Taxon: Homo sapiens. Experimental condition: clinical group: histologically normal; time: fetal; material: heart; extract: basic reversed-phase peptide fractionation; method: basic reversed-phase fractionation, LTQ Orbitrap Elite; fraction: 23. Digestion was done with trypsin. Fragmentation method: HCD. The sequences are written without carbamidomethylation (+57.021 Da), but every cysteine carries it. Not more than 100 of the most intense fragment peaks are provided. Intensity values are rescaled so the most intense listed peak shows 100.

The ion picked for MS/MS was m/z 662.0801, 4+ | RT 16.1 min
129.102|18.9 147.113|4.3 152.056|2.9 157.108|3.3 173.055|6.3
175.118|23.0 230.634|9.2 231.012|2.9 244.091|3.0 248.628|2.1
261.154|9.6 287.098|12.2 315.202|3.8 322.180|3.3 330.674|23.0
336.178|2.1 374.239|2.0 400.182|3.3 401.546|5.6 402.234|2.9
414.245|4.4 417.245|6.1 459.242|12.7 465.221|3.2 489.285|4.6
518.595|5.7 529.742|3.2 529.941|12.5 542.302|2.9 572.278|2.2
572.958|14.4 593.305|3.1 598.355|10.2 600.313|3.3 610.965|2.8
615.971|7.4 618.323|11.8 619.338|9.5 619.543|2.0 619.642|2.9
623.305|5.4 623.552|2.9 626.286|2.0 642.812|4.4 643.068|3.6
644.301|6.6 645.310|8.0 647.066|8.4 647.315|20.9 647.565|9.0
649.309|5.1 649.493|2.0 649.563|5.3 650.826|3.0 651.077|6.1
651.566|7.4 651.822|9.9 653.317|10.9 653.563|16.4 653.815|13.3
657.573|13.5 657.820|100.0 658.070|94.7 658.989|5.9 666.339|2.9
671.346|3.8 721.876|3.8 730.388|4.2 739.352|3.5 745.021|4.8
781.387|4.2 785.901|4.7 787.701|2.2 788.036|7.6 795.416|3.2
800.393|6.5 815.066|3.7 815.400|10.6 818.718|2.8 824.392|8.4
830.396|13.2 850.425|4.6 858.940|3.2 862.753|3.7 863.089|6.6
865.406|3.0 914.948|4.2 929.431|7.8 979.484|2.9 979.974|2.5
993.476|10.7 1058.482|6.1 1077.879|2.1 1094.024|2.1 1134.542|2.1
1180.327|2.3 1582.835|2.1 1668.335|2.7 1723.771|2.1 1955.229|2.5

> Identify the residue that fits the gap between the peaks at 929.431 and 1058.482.
The spacing of 129.051 matches glutamate (E), whose residue mass is 129.043.

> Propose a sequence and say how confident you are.
RKEQEEEEQKEREKEAERER
Estimated probability: 99%
Competing matches: none

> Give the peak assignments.
y1 at 175.118, y3 2+ at 230.634, y5 2+ at 330.674, y7 2+ at 459.242, y9 3+ at 401.546, y10 2+ at 666.339, y11 2+ at 730.388, y12 3+ at 529.941, y13 2+ at 858.940, y13 3+ at 572.958, y14 3+ at 615.971, y15 3+ at 658.989, y18 3+ at 787.701, y19 3+ at 830.396, b3 at 414.245, b4 at 542.302, b5 at 671.346, b5 2+ at 336.178, b6 at 800.393, b7 at 929.431, b7 2+ at 465.221, b8 at 1058.482, b8 2+ at 529.742, b10 2+ at 657.820, b14 3+ at 619.642, b15 2+ at 993.476, b18 3+ at 781.387, b19 3+ at 824.392, y1-H2O at 157.108, y4-NH3 at 572.278, y9-NH3 2+ at 593.305, y11-NH3 2+ at 721.876, y12-NH3 2+ at 785.901, y13-NH3 2+ at 850.425, y14-NH3 2+ at 914.948, b10-NH3 2+ at 649.309, precursor-H2O 4+ at 657.573

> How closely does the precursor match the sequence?
By calculation the m/z is 662.0773, which means an error of +4.2 ppm.

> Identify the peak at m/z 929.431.
The signal at m/z 929.431 is annotated b7: the first 7 residues (RKEQEEE), charge 1+.

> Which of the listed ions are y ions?
y1, y3, y5, y7, y9, y10, y11, y12, y13, y14, y15, y18 and y19.